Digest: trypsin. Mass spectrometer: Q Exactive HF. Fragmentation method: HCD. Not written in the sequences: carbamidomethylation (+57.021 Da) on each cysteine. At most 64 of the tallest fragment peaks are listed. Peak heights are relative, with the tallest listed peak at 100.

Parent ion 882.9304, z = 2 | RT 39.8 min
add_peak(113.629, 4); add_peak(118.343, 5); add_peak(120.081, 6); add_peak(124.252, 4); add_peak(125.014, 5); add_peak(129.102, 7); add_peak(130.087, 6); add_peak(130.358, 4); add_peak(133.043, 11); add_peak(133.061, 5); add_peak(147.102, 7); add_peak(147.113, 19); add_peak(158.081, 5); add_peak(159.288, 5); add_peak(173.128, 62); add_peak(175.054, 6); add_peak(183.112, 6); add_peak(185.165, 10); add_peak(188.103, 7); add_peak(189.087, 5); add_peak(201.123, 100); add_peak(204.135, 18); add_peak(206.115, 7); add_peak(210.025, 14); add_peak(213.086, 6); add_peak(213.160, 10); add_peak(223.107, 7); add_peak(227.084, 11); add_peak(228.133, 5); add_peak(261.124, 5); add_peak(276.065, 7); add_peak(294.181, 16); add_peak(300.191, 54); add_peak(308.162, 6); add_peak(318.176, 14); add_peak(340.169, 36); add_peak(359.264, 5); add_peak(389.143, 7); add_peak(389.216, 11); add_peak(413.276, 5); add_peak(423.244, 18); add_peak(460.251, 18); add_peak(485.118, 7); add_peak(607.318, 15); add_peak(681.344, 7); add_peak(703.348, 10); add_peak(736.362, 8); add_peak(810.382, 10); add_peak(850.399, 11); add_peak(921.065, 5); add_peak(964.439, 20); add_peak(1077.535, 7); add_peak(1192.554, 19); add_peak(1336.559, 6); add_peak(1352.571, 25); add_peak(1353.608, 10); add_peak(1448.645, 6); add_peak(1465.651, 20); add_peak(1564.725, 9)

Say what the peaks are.
147.113 -> y1 +K | 204.135 -> y2 +G | 318.176 -> y3 +N | 389.216 -> y4 +A | 460.251 -> y5 +A | 607.318 -> y6 +F | 736.362 -> y7 +E | 850.399 -> y8 +N | 964.439 -> y9 +N | 1077.535 -> y10 +I | 1192.554 -> y11 +D | 1352.571 -> y12 +C | 1465.651 -> y13 +L | 1564.725 -> y14 +V | 201.123 -> b2 +TV | 300.191 -> b3 +V | 413.276 -> b4 +L | 129.102 -> y1-H2O | 130.087 -> y1-NH3 | 1448.645 -> y13-NH3 | 183.112 -> b2-H2O | 173.128 -> a2 | 185.165 -> int(VL-CO) | 213.160 -> int(VL) | 228.133 -> int(IN) | 276.065 -> int(CD) | 120.081 -> imm F | 133.043 -> imm C(cam)

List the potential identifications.
TVVLCDINNEFAANGK
Assignment confidence: 0.99